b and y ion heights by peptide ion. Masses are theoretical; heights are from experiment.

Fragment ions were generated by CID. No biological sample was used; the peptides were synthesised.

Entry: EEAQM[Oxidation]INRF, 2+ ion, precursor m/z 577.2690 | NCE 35
* 166.086 -> 4 "y1";
* 259.092 -> 4 "b2";
* 322.187 -> 12 "y2";
* 330.130 -> 4 "b3";
* 412.708 -> 100 "y6²⁺";
* 436.230 -> 32 "y3";
* 448.226 -> 12 "y7²⁺";
* 494.729 -> 57 "b8²⁺";
* 512.748 -> 4 "y8²⁺";
* 549.314 -> 30 "y4";
* 605.224 -> 2 "b5";
* 696.350 -> 21 "y5";
* 718.308 -> 5 "b6";
* 824.408 -> 4 "y6";
* 895.445 -> 5 "y7";
* 988.452 -> 4 "b8"

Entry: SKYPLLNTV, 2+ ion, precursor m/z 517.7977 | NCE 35
* 216.134 -> 64 "b2";
* 219.134 -> 13 "y2";
* 333.177 -> 29 "y3";
* 379.198 -> 39 "b3";
* 446.261 -> 14 "y4";
* 459.258 -> 57 "b8²⁺";
* 474.282 -> 1 "y8²⁺";
* 476.250 -> 6 "b4";
* 559.345 -> 6 "y5";
* 589.334 -> 24 "b5";
* 656.398 -> 62 "y6";
* 702.419 -> 84 "b6";
* 816.461 -> 23 "b7";
* 819.461 -> 100 "y7";
* 917.509 -> 17 "b8"

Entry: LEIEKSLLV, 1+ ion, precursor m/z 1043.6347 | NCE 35
* 356.218 -> 1 "b3";
* 485.261 -> 6 "b4";
* 559.381 -> 4 "y5";
* 613.356 -> 8 "b5";
* 688.424 -> 3 "y6";
* 700.388 -> 11 "b6";
* 801.508 -> 4 "y7";
* 813.472 -> 32 "b7";
* 926.556 -> 100 "b8"

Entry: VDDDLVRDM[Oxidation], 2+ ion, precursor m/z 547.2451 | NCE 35
* 215.103 -> 13 "b2";
* 281.080 -> 13 "y2";
* 330.130 -> 10 "b3";
* 437.181 -> 85 "y3";
* 440.197 -> 5 "y7²⁺";
* 445.157 -> 15 "b4";
* 464.722 -> 5 "b8²⁺";
* 497.711 -> 100 "y8²⁺";
* 536.250 -> 59 "y4";
* 558.241 -> 21 "b5";
* 649.334 -> 21 "y5";
* 657.309 -> 41 "b6";
* 764.361 -> 15 "y6";
* 813.410 -> 21 "b7";
* 879.388 -> 38 "y7";
* 928.437 -> 10 "b8";
* 994.415 -> 10 "y8"

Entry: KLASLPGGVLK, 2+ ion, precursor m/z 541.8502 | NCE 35
* 242.186 -> 10 "b2";
* 260.197 -> 5 "y2";
* 313.223 -> 6 "b3";
* 400.255 -> 4 "b4";
* 468.797 -> 2 "b10²⁺";
* 473.308 -> 2 "y5";
* 477.803 -> 4 "y10²⁺";
* 513.340 -> 23 "b5";
* 570.361 -> 62 "y6";
* 610.392 -> 1 "b6";
* 683.445 -> 14 "y7";
* 724.435 -> 3 "b8";
* 770.477 -> 31 "y8";
* 823.504 -> 18 "b9";
* 841.514 -> 100 "y9";
* 936.588 -> 17 "b10";
* 954.598 -> 77 "y10"

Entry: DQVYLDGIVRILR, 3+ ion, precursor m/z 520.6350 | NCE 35
* 244.093 -> 22 "b2";
* 343.161 -> 9 "b3";
* 385.274 -> 1 "y6²⁺";
* 413.785 -> 7 "y7²⁺";
* 471.298 -> 7 "y8²⁺";
* 506.225 -> 2 "b4";
* 527.840 -> 8 "y9²⁺";
* 609.372 -> 96 "y10²⁺";
* 658.906 -> 100 "y11²⁺"